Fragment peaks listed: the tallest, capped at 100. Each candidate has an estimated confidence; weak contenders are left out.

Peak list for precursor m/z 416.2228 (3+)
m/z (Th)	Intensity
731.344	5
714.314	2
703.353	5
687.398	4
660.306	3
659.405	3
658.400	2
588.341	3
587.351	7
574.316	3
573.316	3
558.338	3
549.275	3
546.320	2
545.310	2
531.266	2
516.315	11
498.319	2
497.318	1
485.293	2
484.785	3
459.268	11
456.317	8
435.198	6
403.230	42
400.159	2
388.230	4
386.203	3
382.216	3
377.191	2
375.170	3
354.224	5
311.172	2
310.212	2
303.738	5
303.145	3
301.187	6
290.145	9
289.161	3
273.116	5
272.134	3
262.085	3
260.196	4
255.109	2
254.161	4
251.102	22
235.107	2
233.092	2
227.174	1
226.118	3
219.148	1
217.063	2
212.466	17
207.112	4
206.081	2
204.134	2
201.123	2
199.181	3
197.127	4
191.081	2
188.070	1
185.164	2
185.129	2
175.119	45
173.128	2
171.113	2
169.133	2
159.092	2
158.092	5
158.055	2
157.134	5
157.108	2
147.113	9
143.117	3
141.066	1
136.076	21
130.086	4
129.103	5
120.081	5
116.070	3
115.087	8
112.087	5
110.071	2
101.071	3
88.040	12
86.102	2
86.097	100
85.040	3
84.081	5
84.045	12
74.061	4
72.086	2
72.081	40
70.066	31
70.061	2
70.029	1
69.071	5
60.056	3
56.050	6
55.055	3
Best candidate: DYRPQAIIDR
Estimated confidence: firm, 99%
Chemical formula: C54H87N17O17
Calculated mass: 1245.6466 Da
Mass error: -0.0 ppm
Share of listed intensity explained: 59%
Backbone bonds with an ion: 7 of 9
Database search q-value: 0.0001
Observed mass: 1245.647 Da
Order not shown by the fragments: D1-Y2, P4-Q5
Assignments:
| m/z | ion |
|---|---|
| 86.097 | immonium L/I |
| 175.119 | y1 |
| 403.230 | y3 |
| 70.066 | immonium P |
| 251.102 | a2 |
| 136.076 | immonium Y |
| 88.040 | a1 |
| 84.045 | immonium Q-17 |
| 516.315 | y4 |
| 290.145 | y2 |
| 587.351 | y5 |
| 435.198 | b3 |
| 273.116 | y2-17 |
| 112.087 | immonium R-17 |
| 703.353 | a6 |
| 731.344 | b6 |
| 157.134 | int(AI-28) |
| 158.092 | y1-17 |
| 254.161 | int(RP) |
| 660.306 | b5 |
| 199.181 | int(II-28) |
| 101.071 | immonium Q |
| 226.118 | int(PQ) |
| 272.134 | y2-18 |
| 382.216 | int(RPQ) |
| 386.203 | y3-17 |
| 484.785 | y8^2 |
| 157.108 | y1-18 |
| 714.314 | b6-17 |
| 185.129 | int(AI) |
| 227.174 | int(II) |
Probable second peptide in the scan: YGRPVLVAVNR, 3+, precursor 415.25. Ions: y2 289.161, b3 377.191, y3 388.230, y4 459.268, y5 558.338, b5 573.316

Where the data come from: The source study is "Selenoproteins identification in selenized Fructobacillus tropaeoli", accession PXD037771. Material from Fructobacillus tropaeoli was analysed. Experimental condition: strain: CRL 2034; material: cell-free extract; medium: MRSf; time: 24 h growth; extract: size-exclusion chromatography selenium peak fraction, trypsin digest. Protein digestion was performed with trypsin. The mass spectrometer used was Q Exactive HF, with HCD as the fragmentation method.